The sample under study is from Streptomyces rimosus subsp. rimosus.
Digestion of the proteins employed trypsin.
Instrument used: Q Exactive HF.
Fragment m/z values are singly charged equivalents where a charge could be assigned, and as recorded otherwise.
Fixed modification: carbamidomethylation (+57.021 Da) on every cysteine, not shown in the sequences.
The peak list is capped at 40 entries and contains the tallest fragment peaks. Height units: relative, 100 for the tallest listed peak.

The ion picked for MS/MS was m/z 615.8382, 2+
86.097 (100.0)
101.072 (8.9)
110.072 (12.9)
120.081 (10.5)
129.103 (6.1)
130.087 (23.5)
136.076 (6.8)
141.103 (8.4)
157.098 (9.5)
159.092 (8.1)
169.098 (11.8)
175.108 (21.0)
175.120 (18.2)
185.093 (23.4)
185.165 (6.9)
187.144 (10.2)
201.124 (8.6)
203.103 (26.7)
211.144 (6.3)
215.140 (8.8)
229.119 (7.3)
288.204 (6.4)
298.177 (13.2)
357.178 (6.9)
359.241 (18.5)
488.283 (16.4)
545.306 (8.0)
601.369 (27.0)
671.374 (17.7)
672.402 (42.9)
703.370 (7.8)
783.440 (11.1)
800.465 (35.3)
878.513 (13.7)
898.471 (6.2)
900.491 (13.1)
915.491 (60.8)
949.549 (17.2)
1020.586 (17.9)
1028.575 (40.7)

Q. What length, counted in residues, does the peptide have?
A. 11 residues long.

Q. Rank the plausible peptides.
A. TTLDQALEAIR
ID confidence: confident, 99%

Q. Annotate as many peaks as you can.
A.
86.097: immonium L/I
101.072: immonium Q
175.108: a(2)
175.120: y(1)
185.093: b(2)-H2O
187.144: int(TL-CO)
201.124: int(LD-CO)
203.103: b(2)
215.140: int(TL)
229.119: int(LD)
288.204: y(2)
298.177: b(3)-H2O
357.178: int(LDQ)
359.241: y(3)
488.283: y(4)
601.369: y(5)
672.402: y(6)
783.440: y(7)-NH3
800.465: y(7)
898.471: y(8)-NH3
915.491: y(8)
1028.575: y(9)

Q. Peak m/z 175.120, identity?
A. m/z 175.120 is identified as y(1), representing the last residue (R), charge 1+.

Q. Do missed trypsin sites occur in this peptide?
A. No.

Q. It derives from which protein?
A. 1-pyrroline-5-carboxylate dehydrogenase (rocA2, A0ABY3Z2W0), residues 16 to 26.